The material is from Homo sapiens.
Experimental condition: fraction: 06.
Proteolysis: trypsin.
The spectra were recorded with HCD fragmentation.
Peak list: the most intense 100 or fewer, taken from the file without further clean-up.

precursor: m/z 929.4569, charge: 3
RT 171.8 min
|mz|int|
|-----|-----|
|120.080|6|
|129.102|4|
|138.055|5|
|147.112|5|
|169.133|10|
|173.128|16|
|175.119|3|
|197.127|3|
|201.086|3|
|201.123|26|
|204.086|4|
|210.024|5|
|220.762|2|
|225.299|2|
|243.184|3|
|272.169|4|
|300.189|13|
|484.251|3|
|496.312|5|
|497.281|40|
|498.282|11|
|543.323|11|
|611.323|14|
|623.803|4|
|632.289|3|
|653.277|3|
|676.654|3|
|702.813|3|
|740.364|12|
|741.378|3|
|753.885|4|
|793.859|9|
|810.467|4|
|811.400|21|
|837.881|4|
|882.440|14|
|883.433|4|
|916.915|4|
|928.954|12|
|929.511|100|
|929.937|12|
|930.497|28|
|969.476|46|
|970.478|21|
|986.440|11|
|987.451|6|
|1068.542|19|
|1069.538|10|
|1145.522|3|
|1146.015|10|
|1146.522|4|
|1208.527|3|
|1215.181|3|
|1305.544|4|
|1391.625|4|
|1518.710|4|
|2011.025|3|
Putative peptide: SLVPVPNSSSSSSSSNSLVSAAENPPQR selected as M+1 [40%]; or SLVPVPN(deam)SSSSSSSSNSLVSAAENPPQR [25%]; or SLVPVPNSSSSSSSSN(deam)SLVSAAENPPQR [25%]
Measured neutral mass: 2785.349 Da (M+1 peak)
Matched peaks, assuming the first:
- 169.133: internal-VP-CO
- 173.128: a2
- 175.119: y1
- 197.127: internal-VP
- 201.086: internal-AE
- 201.123: b2
- 300.189: b3
- 496.312: b5
- 497.281: y4
- 498.282: y4 isotope
- 611.323: y5
- 740.364: y6
- 811.400: y7
- 882.440: y8
- 969.476: y9
- 970.478: y9 isotope
- 1068.542: y10
- 1069.538: y10 isotope
- 1145.522: y23++
- 1146.015: y23++ isotope
- 1146.522: y23++ 2nd isotope